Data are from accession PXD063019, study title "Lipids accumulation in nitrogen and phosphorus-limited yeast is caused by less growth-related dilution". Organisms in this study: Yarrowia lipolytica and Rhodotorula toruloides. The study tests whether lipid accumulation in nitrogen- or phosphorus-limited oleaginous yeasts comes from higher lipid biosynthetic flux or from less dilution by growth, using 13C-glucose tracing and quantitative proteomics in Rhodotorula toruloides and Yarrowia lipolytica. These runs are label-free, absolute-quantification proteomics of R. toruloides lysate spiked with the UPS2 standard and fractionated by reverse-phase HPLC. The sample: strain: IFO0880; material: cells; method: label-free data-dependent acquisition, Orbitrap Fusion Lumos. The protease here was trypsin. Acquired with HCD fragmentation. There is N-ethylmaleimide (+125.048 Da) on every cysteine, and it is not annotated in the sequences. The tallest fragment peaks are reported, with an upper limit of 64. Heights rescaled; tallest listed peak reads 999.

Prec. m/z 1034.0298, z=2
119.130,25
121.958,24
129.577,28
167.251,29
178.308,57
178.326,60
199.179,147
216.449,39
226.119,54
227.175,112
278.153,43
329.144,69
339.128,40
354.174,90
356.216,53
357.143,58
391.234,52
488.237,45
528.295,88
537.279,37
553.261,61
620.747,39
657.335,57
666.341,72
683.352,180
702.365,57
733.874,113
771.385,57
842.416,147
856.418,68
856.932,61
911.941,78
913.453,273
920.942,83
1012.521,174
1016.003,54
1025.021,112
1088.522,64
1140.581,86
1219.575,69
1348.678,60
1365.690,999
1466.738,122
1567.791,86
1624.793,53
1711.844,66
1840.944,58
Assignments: 199.179 = a2, 226.119 = internal PQ, 227.175 = b2, 278.153 = y2, 354.174 = internal PQQ, 356.216 = b3, 391.234 = y3, 528.295 = y4, 657.335 = y5, 683.352 = y12(2+), 702.365 = b7, 733.874 = y13(2+), 771.385 = y6, 842.416 = y7, 856.418 = y16(2+), 911.941 = y17-18(2+), 913.453 = y8, 920.942 = y17(2+), 1012.521 = y9, 1025.021 = parent-18(2+), 1140.581 = y10, 1365.690 = y12, 1466.738 = y13, 1567.791 = y14, 1624.793 = y15, 1711.844 = y16
Proposed peptides:
#1 IIESGTTPQQVAANEHLMK (0.99)
Molecular formula: C88H147N25O30S; Calculated mass: 2066.0466 Da; Error: -0.8 ppm; Explained intensity: 77%; Cleavages seen: 15 of 18; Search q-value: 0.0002; Precursor neutral mass: 2066.045 Da; Order taken from the database: P8-Q9, M18-K19